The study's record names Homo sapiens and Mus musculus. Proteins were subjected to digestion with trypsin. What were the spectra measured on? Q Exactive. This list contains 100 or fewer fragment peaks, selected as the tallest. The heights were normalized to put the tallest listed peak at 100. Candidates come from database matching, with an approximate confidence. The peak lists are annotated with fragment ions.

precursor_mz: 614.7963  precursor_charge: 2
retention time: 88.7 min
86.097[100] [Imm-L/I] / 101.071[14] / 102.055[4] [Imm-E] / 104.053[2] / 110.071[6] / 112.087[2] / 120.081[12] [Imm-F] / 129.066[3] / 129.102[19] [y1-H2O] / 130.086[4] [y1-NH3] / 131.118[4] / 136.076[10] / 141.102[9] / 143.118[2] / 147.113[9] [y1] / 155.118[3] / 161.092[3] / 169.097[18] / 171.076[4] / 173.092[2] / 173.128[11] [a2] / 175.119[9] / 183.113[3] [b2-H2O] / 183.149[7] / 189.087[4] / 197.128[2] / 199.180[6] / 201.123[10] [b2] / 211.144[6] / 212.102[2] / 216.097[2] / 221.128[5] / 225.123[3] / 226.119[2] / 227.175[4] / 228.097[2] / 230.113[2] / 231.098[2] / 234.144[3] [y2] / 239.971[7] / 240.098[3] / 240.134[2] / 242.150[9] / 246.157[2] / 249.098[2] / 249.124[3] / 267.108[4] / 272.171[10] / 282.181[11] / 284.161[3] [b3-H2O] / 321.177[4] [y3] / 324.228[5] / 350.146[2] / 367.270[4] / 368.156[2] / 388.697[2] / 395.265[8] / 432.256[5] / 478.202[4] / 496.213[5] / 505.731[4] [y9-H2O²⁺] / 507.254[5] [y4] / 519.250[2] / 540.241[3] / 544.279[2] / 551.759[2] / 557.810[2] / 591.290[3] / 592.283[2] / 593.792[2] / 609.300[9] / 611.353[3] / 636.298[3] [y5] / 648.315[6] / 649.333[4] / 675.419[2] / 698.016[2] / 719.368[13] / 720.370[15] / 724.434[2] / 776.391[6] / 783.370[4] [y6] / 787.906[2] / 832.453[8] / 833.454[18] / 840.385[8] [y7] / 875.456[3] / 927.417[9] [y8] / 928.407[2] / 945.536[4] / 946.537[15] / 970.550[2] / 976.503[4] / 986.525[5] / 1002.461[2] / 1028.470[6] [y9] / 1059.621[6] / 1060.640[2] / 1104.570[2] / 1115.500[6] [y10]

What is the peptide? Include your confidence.
  LSTSGFEWSSK	99%
Looks chimeric with: APILIATDVASR (2+, m/z 613.86): b2 169.097, y1 175.119, b3 282.181, b4 395.265, y4 432.256, y7 719.368, y8 832.453, y9 945.536